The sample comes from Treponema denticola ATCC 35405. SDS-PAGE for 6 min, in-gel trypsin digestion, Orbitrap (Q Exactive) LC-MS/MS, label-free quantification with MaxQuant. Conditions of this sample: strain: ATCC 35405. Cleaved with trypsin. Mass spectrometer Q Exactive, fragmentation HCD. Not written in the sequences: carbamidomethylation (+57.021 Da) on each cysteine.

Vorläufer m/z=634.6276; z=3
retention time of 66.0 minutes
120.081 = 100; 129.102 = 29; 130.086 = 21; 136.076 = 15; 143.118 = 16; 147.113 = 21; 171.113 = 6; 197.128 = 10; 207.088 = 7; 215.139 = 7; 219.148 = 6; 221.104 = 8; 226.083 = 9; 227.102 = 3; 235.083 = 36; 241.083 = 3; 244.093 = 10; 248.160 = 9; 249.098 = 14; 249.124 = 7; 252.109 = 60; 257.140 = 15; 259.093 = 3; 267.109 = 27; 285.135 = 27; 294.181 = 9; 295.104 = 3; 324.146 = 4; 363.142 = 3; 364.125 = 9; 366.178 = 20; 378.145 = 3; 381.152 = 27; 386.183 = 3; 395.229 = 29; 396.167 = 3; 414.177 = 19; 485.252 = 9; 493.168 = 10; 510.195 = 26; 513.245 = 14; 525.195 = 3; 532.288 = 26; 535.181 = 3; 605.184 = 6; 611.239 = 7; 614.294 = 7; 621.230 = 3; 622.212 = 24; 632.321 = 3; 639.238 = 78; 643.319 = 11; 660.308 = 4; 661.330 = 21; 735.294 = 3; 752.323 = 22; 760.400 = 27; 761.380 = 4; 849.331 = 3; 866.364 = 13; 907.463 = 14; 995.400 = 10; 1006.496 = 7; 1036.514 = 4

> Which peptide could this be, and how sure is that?
NHEEEINEFVEHFTK
Posterior probability: 0.99

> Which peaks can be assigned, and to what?
mz,ion
120.08,F immonium
129.10,y1-H2O
130.09,y1-NH3
147.11,y1
226.08,NE-H2O internal
235.08,b2-NH3
241.08,EE-H2O internal
244.09,NE internal
248.16,y2
249.10,HE-H2O internal
249.12,FT internal
252.11,b2
257.14,HF-CO internal
259.09,EE internal
267.11,HE internal
285.14,HF internal
363.14,b3-H2O
364.13,b3-NH3
366.18,VEH internal
381.15,b3
386.18,HFT internal
395.23,y3
396.17,EHF-H2O internal
414.18,EHF internal
493.17,b4-NH3
510.20,b4
513.25,FVEH internal
525.20,HEEE internal
532.29,y4
611.24,a5
621.23,b5-H2O
622.21,b5-NH3
632.32,y10²⁺
639.24,b5
643.32,y5-H2O
661.33,y5
735.29,b6-NH3
752.32,b6
760.40,y6
849.33,b7-NH3
866.36,b7
907.46,y7
995.40,b8
1036.51,y8

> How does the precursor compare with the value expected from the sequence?
Error +1.0 ppm vs. calculated m/z 634.6270.